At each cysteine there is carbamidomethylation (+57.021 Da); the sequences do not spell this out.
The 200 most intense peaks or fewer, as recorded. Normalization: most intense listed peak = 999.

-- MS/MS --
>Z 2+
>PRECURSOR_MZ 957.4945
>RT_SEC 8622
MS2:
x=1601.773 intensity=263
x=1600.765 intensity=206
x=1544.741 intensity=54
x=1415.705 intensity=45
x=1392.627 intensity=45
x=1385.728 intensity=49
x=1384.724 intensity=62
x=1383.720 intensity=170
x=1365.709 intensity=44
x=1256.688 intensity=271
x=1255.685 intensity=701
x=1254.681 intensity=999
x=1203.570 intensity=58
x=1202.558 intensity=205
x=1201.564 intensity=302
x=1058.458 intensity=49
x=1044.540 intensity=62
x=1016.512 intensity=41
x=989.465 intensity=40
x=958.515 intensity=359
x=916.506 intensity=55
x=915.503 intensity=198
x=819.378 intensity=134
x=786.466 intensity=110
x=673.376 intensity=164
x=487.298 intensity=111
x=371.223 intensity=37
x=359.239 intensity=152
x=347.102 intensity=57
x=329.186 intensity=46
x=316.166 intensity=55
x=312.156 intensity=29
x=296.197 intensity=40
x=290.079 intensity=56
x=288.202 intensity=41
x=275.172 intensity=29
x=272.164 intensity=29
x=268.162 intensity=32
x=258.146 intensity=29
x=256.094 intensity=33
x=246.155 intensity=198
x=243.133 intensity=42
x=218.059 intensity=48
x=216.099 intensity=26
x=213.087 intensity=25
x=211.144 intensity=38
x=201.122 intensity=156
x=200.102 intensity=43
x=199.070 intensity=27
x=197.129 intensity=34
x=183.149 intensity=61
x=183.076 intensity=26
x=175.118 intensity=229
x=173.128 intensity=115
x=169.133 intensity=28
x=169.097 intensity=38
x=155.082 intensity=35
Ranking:
* LSIGCEPLEELWQALR	near certain
Chemical formula: C85H136N22O26S | Monoisotopic mass: 1912.9717 Da | Precursor error: +1.4 ppm | Bond coverage: 13 of 15 | Species: Ruegeria pomeroyi | Precursor neutral mass: 1912.974 Da
Peaks accounted for: {"175.118": "y1+", "288.202": "y2+", "359.239": "y3+", "487.298": "y4+", "673.376": "y5+", "786.466": "y6+", "915.503": "y7+", "1044.540": "y8+", "1254.681": "y10+", "1383.720": "y11+", "1600.765": "y13+", "201.122": "b2+", "371.223": "b4+", "1365.709": "y11-H2O+", "296.197": "b3-H2O+", "173.128": "a2+", "183.149": "int(PL-CO)", "200.102": "int(QA)", "211.144": "int(PL)", "218.059": "int(GC)", "243.133": "int(LE)", "258.146": "int(SIG)", "290.079": "int(CE)", "347.102": "int(GCE)", "916.506": "y7+ isotope", "1255.685": "y10+ isotope", "1256.688": "y10+ 2nd isotope", "1384.724": "y11+ isotope", "1385.728": "y11+ 2nd isotope", "1601.773": "y13+ isotope"}

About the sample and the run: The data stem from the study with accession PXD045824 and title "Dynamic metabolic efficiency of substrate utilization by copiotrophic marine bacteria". The study covers Alteromonas macleodii and Ruegeria pomeroyi DSS-3. Experimental condition: strain: DSS-3; material: cells; medium: acetate. Digestion: trypsin. Spectra were acquired on Orbitrap Fusion.